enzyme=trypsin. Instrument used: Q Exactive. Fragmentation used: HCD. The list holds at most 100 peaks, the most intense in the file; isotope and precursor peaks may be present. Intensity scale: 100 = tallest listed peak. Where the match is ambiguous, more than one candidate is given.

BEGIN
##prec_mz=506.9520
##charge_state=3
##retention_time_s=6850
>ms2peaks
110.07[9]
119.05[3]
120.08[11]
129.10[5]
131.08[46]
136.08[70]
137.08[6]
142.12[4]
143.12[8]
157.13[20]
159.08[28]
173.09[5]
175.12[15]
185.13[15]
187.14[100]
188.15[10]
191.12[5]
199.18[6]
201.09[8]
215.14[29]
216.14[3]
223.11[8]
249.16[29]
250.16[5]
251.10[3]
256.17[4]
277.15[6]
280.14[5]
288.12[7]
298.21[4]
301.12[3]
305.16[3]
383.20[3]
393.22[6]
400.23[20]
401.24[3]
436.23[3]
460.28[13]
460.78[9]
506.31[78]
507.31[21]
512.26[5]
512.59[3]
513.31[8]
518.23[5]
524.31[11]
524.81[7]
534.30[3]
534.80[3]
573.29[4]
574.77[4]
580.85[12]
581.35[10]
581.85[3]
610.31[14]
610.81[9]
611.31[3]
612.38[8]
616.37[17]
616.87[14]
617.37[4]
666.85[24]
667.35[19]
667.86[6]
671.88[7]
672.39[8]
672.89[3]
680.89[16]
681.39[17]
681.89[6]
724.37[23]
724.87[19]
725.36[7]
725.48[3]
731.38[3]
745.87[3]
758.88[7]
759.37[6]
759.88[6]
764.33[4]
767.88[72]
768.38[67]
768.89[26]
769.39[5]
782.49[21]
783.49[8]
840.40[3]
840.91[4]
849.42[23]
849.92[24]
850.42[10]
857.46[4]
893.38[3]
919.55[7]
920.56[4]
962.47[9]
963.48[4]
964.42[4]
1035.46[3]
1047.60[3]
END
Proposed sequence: SAEALGAHGLVLPQR
How sure: 99%
Modifications: none; Molecular formula: C66H111N21O20; Theoretical neutral mass: 1517.8314 Da
Marked peaks:
175.12	y_1 +R
400.23	y_3 +PQ
513.31	y_4 +L
612.38	y_5 +V
782.49	y_7 +GL
919.55	y_8 +H
460.28	y_8++
1047.60	y_10 +GA
524.31	y_10++
580.85	y_11++ +L
616.37	y_12++ +A
680.89	y_13++ +E
159.08	b_2 +SA
288.12	b_3 +E
383.20	y_3-NH3
671.88	y_13-H2O++
131.08	a_2
110.07	imm H
401.24	y_3 M+1
460.78	y_8++ M+1
524.81	y_10++ M+1
581.35	y_11++ M+1
581.85	y_11++ M+2
616.87	y_12++ M+1
617.37	y_12++ M+2
672.39	y_13-H2O++ M+1
672.89	y_13-H2O++ M+2
681.39	y_13++ M+1
681.89	y_13++ M+2
783.49	y_7 M+1
920.56	y_8 M+1